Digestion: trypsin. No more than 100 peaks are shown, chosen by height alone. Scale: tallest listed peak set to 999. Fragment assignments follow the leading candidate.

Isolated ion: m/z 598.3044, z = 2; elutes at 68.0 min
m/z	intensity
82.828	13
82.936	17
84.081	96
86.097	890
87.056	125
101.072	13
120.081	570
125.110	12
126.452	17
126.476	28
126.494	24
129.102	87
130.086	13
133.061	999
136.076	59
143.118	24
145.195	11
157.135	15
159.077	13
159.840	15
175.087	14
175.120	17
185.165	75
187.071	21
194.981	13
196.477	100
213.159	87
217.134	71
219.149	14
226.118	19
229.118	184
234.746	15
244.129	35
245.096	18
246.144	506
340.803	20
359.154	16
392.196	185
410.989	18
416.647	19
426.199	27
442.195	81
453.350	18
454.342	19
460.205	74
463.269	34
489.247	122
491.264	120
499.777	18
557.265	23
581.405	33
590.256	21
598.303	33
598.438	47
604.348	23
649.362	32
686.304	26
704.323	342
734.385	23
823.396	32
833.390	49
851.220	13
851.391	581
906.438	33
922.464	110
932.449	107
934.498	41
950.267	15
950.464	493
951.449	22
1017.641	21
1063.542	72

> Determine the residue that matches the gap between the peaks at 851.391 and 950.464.
For a gap of 99.073, the match is valine (V), with residue mass 99.068.

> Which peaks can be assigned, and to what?
m/z 84.081: imm(K-NH3)
m/z 86.097: imm(L/I)
m/z 87.056: imm(N)
m/z 120.081: imm(F)
m/z 133.061: y1
m/z 185.165: internal VL-CO
m/z 213.159: internal VL
m/z 226.118: b2-H2O
m/z 229.118: y2-NH3
m/z 244.129: b2
m/z 246.144: y2
m/z 359.154: b3
m/z 392.196: internal PFF
m/z 426.199: b7(2+)
m/z 442.195: b4-H2O
m/z 460.205: b4
m/z 491.264: internal PFFV
m/z 598.303: precursor(2+)
m/z 604.348: internal PFFVL
m/z 704.323: b6
m/z 823.396: a7
m/z 833.390: b7-H2O
m/z 851.391: b7
m/z 922.464: a8
m/z 932.449: b8-H2O
m/z 950.464: b8
m/z 1063.542: b9

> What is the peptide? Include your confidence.
KDDTPFFVLN - 0.99